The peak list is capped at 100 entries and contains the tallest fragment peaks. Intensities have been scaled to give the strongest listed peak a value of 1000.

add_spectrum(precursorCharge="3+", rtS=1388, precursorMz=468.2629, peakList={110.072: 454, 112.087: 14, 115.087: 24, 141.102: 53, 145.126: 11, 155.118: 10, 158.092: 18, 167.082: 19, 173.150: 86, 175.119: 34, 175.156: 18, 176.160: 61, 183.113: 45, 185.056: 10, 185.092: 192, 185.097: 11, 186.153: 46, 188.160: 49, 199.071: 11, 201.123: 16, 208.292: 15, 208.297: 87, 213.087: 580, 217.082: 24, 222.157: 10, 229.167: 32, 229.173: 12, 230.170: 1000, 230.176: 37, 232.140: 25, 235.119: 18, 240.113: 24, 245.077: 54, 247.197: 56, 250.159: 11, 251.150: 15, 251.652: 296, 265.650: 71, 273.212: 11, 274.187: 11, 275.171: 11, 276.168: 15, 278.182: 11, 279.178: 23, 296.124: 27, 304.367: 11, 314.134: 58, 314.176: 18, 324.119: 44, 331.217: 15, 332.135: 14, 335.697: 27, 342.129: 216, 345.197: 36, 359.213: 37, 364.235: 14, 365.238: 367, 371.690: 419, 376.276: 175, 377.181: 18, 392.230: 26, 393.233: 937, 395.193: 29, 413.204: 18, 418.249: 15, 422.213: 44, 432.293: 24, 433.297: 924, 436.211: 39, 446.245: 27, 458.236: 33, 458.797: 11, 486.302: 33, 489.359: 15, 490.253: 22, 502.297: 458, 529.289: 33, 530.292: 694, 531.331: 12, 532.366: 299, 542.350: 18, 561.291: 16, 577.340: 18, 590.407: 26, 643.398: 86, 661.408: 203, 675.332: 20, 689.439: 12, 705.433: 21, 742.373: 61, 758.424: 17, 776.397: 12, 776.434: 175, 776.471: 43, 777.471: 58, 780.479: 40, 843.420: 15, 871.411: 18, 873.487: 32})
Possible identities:
  [+229.1629]-YHPDEVGK[+229.1629] 0.99
Modified residues: a TMT 6/10/11-plex tag on the N-terminus and a TMT 6/10/11-plex tag on K8
Precursor mass error: +0.8 ppm
Share of listed intensity explained: 78%
Cleavages seen: 7 of 7
Protein: Serrate RNA effector molecule homolog (SRRT, Q9BXP5)
Organism: Homo sapiens
Neutral mass: 1401.767 Da
Residues whose order the peaks leave open: none
Peak labels:
intact tag 230.170
b1 393.233
y2 433.297
b2 530.292
int. PD 213.087
a2 502.297
imm. H 110.072
b4^2+ 371.690
a1 365.238
y3 532.366
int. PDE 342.129
y4 661.408
int. PD-CO 185.092
y1 376.276
y5 776.434
y4-H2O 643.398
b2^2+ 265.650
b4 742.373
int. DE 245.077
int. PDE-H2O 324.119
b5^2+ 436.211
y6 873.487
int. DE-CO 217.082
b5 871.411
b3^2+ 314.176
int. HP 235.119
y5-H2O 758.424
a5 843.420

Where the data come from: Organism of origin: Homo sapiens. Human cells were infected with SARS-CoV-2 and their proteome and translatome were profiled at 2, 6, 10 and 24 hours after infection. Samples were multiplexed with TMT labelling, with a bridge channel of control sample, and the pooled multiplex was fractionated by high-pH reversed-phase chromatography. Peptides were generated by digestion with trypsin. Recorded with HCD fragmentation (instrument: Q Exactive HF).